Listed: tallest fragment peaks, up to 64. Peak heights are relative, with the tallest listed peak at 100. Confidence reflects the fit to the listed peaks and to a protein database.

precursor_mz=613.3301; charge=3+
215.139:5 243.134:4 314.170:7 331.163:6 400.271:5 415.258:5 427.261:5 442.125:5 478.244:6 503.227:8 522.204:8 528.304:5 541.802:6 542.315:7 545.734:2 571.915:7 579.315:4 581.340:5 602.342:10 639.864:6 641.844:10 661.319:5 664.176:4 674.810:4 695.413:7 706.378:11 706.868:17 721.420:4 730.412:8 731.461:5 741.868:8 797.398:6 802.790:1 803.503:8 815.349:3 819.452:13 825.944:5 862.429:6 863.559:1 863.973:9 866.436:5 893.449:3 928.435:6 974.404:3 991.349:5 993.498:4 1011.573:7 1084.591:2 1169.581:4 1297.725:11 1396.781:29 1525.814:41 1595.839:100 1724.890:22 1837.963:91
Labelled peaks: 706.378: y13²⁺ | 1595.839: y15 | 1724.890: y16 | 243.134: b2 | 314.170: b3 | 427.261: b4 | 528.304: b5 | 215.139: a2
Interpretation: IEAITSSGQMGSFIRLK
Reliability: 30%
Other possibilities: LEALELK[hydroxyisobutyryl]EC[Carbamidomethyl]LAHTPK 15%; LEALELKEC[Carbamidomethyl]LAHTPK[hydroxyisobutyryl] 15%; other 40%
Neutral mass: 1836.968 Da

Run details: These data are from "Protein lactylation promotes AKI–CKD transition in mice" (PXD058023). Source organism: Mus musculus. The enzyme used for digestion was trypsin. MS used: timsTOF Pro. These are deconvoluted peaks, so an ion of higher charge, the precursor included, can appear at its 1+ m/z.